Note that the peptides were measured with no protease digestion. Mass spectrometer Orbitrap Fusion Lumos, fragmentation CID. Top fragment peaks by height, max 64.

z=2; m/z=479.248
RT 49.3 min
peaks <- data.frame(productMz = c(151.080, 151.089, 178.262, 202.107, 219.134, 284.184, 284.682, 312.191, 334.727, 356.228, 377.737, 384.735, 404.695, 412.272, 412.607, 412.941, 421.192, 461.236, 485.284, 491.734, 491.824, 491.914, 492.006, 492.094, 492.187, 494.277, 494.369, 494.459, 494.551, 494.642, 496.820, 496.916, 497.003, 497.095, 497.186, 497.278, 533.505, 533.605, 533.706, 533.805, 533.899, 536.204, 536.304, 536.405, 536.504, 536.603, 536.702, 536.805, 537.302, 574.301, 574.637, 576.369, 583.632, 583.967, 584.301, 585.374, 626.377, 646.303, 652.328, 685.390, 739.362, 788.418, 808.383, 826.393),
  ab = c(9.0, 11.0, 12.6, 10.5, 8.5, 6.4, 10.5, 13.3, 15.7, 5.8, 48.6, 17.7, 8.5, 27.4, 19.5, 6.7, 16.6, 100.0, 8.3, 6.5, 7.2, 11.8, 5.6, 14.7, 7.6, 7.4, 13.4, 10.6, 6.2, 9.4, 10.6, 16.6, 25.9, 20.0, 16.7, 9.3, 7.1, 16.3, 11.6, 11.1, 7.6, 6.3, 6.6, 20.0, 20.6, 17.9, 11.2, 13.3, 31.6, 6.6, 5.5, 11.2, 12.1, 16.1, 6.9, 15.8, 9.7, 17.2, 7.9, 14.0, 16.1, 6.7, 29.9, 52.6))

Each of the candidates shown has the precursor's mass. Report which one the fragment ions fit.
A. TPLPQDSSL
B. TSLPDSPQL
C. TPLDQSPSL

Best fit: A
Matched b and y ions: 8 for A, 1 for B and 5 for C.

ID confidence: confident
Explained peaks: 219.134 y2, 421.192 y4, 646.303 y6, 312.191 b3, 537.302 b5, 652.328 b6, 739.362 b7, 826.393 b8, 808.383 b8-H2O